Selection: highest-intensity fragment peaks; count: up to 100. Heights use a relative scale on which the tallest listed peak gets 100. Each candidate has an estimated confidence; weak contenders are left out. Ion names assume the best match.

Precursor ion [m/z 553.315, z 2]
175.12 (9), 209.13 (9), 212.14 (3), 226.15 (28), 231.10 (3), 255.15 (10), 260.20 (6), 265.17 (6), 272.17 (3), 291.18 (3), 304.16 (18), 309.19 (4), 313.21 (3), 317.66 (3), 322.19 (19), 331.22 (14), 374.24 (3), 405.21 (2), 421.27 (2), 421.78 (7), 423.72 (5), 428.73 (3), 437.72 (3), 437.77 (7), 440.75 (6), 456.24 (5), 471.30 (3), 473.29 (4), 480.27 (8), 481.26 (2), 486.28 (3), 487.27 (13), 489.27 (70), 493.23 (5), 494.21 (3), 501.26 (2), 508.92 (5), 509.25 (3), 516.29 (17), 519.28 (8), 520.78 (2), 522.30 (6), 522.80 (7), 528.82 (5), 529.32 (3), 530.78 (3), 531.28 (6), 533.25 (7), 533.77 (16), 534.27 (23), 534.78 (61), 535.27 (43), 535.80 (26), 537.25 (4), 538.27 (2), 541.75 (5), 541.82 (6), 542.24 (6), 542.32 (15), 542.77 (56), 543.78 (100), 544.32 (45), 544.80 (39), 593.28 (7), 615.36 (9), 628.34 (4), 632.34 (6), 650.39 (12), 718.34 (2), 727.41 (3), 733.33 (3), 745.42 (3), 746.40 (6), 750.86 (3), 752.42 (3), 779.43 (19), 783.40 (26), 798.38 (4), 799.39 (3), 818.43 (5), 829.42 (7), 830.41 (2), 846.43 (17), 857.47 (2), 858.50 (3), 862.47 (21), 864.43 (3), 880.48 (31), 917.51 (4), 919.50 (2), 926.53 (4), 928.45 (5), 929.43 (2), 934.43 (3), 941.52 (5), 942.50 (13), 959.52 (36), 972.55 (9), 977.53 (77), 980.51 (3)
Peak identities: 209.13 = b2-NH3; 226.15 = b2; 260.20 = y2; 309.19 = b3-H2O; 423.72 = b7++; 440.75 = y7++; 456.24 = b4; 480.27 = b8++; 489.27 = y8++; 544.32 = p-H2O++; 544.80 = p-NH3++; 650.39 = y5; 718.34 = PTEYNL internal; 779.43 = y6; 829.42 = b7-NH3; 846.43 = b7; 862.47 = y7-H2O; 880.48 = y7; 941.52 = b8-H2O; 942.50 = b8-NH3; 959.52 = b8; 977.53 = y8
Peptide: KPTEYNLIK, probability 99%
Intensity explained: 39%; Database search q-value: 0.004; Specificity: one end was not made by the enzyme

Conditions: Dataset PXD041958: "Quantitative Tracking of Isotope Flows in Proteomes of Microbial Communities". Chemoautotrophic acid mine drainage biofilms grown in laboratory bioreactors with (15NH4)2SO4 as nitrogen source; whole-cell protein extract digested and analysed by LC-MS/MS on an LTQ Orbitrap Velos with Orbitrap MS2. Sample details: organism: acid mine drainage microbial community; material: biofilm; time: time point 0; setting: laboratory bioreactor, 40 °C, aerobic. Protein digestion was performed with trypsin. MS instrument: LTQ Orbitrap Velos | fragmentation: CID.